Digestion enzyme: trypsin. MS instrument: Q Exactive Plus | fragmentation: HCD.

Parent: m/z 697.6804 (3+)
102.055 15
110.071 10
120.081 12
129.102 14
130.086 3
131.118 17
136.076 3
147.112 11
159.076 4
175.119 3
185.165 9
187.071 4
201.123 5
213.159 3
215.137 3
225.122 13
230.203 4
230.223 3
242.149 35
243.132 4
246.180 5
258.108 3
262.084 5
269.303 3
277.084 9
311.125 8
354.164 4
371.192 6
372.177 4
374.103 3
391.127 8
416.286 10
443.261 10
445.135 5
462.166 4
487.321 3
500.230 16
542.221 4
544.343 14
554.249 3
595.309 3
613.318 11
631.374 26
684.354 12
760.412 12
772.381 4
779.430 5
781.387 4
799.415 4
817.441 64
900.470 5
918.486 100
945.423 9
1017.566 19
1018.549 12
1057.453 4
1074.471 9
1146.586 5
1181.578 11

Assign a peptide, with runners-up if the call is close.
LQEEIANM(ox)EVTGESGAGLVK, probability 0.99

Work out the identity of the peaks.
[(102.055, "E immonium"), (129.102, "y1-18"), (130.086, "y1-17"), (147.112, "y1"), (159.076, "internal TG"), (185.165, "internal LV-28"), (187.071, "internal GE"), (201.123, "internal VT"), (213.159, "internal LV"), (215.137, "internal EI-28"), (225.122, "b2-17"), (242.149, "b2"), (243.132, "internal EI"), (246.180, "y2"), (258.108, "internal QE"), (262.084, "internal NM(ox)"), (277.084, "internal M(ox)E"), (354.164, "b3-17"), (371.192, "b3"), (372.177, "internal EEI"), (391.127, "internal NM(ox)E"), (416.286, "y4"), (462.166, "internal ANM(ox)E"), (487.321, "y5"), (500.230, "b4"), (544.343, "y6"), (595.309, "b5-18"), (613.318, "b5"), (631.374, "y7"), (684.354, "b6"), (760.412, "y8"), (817.441, "y9"), (900.470, "y10-18"), (918.486, "y10"), (945.423, "b8"), (1017.566, "y11"), (1057.453, "b9-17"), (1074.471, "b9"), (1146.586, "y12")]

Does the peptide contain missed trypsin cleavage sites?
None present.

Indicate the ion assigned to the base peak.
Assignment for m/z 918.486: y10, i.e. the last 10 residues (TGESGAGLVK), charge 1+.

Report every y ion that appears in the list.
y1, y2, y4, y5, y6, y7, y8, y9, y10, y11 and y12.

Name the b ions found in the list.
b2, b3, b4, b5, b6, b8 and b9.